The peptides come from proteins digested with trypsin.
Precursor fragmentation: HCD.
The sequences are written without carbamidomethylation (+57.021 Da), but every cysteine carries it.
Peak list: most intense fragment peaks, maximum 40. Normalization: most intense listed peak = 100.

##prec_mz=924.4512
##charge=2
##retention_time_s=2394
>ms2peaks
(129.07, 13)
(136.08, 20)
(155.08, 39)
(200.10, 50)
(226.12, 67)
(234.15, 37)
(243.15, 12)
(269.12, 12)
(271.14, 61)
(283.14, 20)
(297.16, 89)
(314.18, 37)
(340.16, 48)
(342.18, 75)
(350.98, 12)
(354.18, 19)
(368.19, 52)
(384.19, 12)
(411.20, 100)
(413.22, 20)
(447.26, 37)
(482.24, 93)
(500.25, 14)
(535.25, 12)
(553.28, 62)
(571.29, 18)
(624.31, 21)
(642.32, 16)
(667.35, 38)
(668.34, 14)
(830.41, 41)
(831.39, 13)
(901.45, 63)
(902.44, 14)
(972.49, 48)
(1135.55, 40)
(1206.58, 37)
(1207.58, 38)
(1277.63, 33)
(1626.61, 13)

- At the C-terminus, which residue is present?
  The residue is lysine (K).

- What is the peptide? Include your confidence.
  AGAAAASAAAYAAYGYNVSK (99%)

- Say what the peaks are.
  482.24 b7-H2O | 342.18 b5 | 901.45 y8 | 553.28 b8-H2O | 271.14 b4 | 200.10 b3 | 972.49 y9 | 830.41 y7 | 1135.55 y10 | 667.35 y6 | 1207.58 y11 iso1 | 234.15 y2 | 1206.58 y11 | 314.18 a5 | 447.26 y4 | 1277.63 y12 | 624.31 b9-H2O | 136.08 imm Y | 413.22 b6 | 571.29 b8 | 642.32 b9 | 500.25 b7 | 129.07 b2 | 243.15 a4

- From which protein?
  Chromatin-remodeling ATPase INO80 (INO80, Q9ULG1), residues 1465 to 1484.